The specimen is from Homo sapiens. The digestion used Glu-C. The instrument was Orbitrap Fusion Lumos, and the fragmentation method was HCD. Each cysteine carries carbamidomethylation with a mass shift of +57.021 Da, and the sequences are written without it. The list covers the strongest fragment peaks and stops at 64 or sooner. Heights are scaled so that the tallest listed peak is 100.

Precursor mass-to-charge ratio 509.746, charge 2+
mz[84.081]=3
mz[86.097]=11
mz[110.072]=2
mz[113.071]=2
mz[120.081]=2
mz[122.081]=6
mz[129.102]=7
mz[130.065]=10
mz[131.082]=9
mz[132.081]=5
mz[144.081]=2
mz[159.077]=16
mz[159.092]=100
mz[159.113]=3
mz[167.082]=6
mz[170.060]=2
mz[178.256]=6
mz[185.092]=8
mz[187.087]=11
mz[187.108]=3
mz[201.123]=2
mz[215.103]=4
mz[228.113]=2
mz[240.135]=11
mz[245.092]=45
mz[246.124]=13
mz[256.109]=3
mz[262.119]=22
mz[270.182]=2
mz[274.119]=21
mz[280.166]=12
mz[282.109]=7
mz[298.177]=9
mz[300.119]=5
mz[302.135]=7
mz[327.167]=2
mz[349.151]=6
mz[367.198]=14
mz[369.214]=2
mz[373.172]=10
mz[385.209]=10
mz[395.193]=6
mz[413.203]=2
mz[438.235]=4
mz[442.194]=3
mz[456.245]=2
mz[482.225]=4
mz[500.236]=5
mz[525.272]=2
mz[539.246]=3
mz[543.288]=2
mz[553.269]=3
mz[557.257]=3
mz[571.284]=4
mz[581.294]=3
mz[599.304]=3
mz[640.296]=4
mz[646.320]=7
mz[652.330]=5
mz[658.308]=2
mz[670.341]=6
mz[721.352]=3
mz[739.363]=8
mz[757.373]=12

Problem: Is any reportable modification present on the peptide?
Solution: Nope.

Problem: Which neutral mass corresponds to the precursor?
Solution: The neutral mass is 1017.477 Da, from (m/z − 1.00728) × 2.

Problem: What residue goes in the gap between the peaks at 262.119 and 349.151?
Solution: That is a gap of 87.032, so it matches serine (S) (residue mass 87.032).

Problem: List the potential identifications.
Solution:
1. ASVDPSLSWG, high, 99%

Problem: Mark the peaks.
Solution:
* 159.092 = imm W
* 262.119 = y(2)
* 274.119 = int. SW
* 159.077 = b(2)
* 246.124 = int. SW-CO
* 280.166 = int. PSL-H2O
* 757.373 = b(8)
* 86.097 = imm L/I
* 240.135 = b(3)-H2O
* 373.172 = b(4)
* 385.209 = int. PSLS
* 131.082 = a(2)
* 298.177 = int. PSL
* 185.092 = int. PS
* 739.363 = b(8)-H2O
* 646.320 = y(6)
* 282.109 = int. DPS-H2O
* 302.135 = int. SVD
* 670.341 = b(7)
* 349.151 = y(3)
* 167.082 = int. PS-H2O
* 652.330 = b(7)-H2O
* 300.119 = int. DPS
* 215.103 = int. VD
* 571.284 = int. PSLSW
* 187.108 = int. SV
* 256.109 = int. SW-H2O
* 557.257 = b(6)
* 539.246 = b(6)-H2O
* 159.113 = int. SV-CO
* 413.203 = int. DPSL
* 201.123 = int. SL

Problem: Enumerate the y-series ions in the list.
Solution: y2, y3 and y6.